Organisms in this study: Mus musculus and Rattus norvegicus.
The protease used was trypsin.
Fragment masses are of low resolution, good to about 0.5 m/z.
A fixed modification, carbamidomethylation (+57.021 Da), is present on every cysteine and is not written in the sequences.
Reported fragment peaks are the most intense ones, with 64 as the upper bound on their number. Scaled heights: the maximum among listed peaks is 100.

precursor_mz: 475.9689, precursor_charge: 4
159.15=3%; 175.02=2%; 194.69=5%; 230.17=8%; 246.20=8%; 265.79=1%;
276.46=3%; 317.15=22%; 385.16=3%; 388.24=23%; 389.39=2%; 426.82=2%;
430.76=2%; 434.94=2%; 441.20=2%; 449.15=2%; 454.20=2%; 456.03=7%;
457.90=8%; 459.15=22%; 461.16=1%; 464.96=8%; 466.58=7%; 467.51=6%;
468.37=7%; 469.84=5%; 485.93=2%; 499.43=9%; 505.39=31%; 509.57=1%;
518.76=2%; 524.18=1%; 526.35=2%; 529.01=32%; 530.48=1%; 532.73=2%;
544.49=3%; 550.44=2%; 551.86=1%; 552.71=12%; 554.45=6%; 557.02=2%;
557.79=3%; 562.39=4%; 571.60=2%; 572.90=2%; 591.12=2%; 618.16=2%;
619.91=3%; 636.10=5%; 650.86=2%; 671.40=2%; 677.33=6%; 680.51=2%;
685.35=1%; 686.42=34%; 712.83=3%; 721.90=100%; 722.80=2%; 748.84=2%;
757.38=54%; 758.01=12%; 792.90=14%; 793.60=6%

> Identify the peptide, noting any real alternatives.
TDSECRPHSTEAAAAAAR - confident, 99%

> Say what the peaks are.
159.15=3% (y3 2+); 175.02=2% (unknown); 194.69=5% (y4 2+); 230.17=8% (y5 2+); 246.20=8% (y2); 265.79=1% (unknown);
276.46=3% (unknown); 317.15=22% (y3); 385.16=3% (unknown); 388.24=23% (y4); 389.39=2% (y4 iso1); 426.82=2% (unknown);
430.76=2% (unknown); 434.94=2% (unknown); 441.20=2% (unknown); 449.15=2% (unknown); 454.20=2% (unknown); 456.03=7% (unknown);
457.90=8% (unknown); 459.15=22% (y5); 461.16=1% (unknown); 464.96=8% (unknown); 466.58=7% (unknown); 467.51=6% (unknown);
468.37=7% (unknown); 469.84=5% (unknown); 485.93=2% (unknown); 499.43=9% (unknown); 505.39=31% (b14 3+); 509.57=1% (unknown);
518.76=2% (unknown); 524.18=1% (unknown); 526.35=2% (unknown); 529.01=32% (unknown); 530.48=1% (unknown); 532.73=2% (unknown);
544.49=3% (unknown); 550.44=2% (unknown); 551.86=1% (unknown); 552.71=12% (b16 3+); 554.45=6% (unknown); 557.02=2% (unknown);
557.79=3% (unknown); 562.39=4% (unknown); 571.60=2% (unknown); 572.90=2% (unknown); 591.12=2% (unknown); 618.16=2% (unknown);
619.91=3% (unknown); 636.10=5% (unknown); 650.86=2% (unknown); 671.40=2% (unknown); 677.33=6% (unknown); 680.51=2% (unknown);
685.35=1% (unknown); 686.42=34% (b12 2+); 712.83=3% (unknown); 721.90=100% (b13 2+); 722.80=2% (unknown); 748.84=2% (unknown);
757.38=54% (b14 2+); 758.01=12% (unknown); 792.90=14% (b15 2+); 793.60=6% (unknown)

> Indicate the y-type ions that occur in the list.
y2, y3, y4 and y5.